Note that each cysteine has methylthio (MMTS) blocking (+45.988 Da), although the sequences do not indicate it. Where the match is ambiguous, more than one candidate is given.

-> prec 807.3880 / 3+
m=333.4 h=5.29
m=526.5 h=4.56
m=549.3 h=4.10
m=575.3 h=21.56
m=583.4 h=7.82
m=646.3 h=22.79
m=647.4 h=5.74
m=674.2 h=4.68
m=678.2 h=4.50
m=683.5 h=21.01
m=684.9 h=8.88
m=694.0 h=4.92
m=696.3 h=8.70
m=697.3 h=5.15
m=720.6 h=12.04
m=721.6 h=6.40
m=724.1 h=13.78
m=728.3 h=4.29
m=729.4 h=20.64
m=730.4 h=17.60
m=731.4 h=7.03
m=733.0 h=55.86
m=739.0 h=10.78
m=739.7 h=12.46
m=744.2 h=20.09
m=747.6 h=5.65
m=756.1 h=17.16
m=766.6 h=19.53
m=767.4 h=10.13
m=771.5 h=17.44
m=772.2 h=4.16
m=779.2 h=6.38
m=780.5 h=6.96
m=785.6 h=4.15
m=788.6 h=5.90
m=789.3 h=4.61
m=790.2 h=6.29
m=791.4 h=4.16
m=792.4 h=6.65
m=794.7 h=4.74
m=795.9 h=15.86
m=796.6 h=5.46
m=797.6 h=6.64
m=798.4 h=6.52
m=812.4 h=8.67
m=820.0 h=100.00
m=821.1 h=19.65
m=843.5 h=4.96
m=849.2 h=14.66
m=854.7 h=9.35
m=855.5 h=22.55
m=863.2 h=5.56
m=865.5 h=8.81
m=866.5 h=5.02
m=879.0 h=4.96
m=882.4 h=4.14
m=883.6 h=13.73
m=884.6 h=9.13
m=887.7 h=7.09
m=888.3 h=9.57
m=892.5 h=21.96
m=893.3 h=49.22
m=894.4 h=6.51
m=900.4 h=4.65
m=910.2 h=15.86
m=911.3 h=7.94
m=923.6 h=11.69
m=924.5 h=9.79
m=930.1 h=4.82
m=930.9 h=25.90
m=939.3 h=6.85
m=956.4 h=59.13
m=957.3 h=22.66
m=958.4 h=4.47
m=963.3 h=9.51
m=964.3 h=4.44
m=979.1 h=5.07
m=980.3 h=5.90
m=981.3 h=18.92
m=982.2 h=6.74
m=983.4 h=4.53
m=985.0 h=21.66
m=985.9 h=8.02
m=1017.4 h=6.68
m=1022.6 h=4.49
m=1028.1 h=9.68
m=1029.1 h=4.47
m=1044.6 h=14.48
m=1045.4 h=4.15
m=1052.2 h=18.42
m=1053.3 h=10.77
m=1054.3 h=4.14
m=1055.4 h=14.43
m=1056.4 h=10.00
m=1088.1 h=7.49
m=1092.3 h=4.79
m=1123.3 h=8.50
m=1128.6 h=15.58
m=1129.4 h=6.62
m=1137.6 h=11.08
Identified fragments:
575.3 y5
646.3 y6 +A
956.4 y8 +FY
1055.4 y9 +V
684.9 y12^2+ +ANQ
720.6 y13^2+ +A
756.1 y14^2+ +A
812.4 y15^2+ +L
696.3 b6
910.2 b8 +TL
981.3 b9 +A
1052.2 b10 +A
1123.3 b11 +A
683.5 b13^2+ +NQ
733.0 b14^2+ +V
923.6 b17^2+ +FYA
1137.6 b21^2+
779.2 b7-H2O
893.3 b8-NH3
963.3 b9-H2O
1128.6 b21-H2O^2+
1044.6 b19^2+ or y19-H2O^2+
647.4 y6 isotope
697.3 b6 isotope
894.4 b8-NH3 isotope
911.3 b8 isotope
957.3 y8 isotope
982.2 b9 isotope
1056.4 y9 isotope
Ranking:
  ADQM(ox)SFTLAAANQVFYANQSVK: 99%
PTMs: oxidation on M4; Formula: C106H162N28O35S; Intensity explained: 41%; Cleavages seen: 11 of 21; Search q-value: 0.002; Protein: F-ATPase delta subunit (BEMITA_LOCUS11406, A0A9P0AJM8); Location: 29-50; Species: Bemisia tabaci; Peptide ends: one end was not made by the enzyme; Order not shown by the fragments: A1-F6, N12-Q13, F15-Y16, N18-V21

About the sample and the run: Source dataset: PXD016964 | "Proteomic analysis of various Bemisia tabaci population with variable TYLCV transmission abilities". This sample is of Bemisia tabaci origin. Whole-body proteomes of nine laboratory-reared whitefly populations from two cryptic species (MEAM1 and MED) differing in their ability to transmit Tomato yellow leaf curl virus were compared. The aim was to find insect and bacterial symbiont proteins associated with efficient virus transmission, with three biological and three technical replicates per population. Experimental condition: material: whole adult insects; medium: cotton seedlings. Peptides were generated by digestion with trypsin. The spectra were recorded on LTQ Orbitrap Velos. Low-resolution MS/MS; allow 0.5 m/z on fragment masses.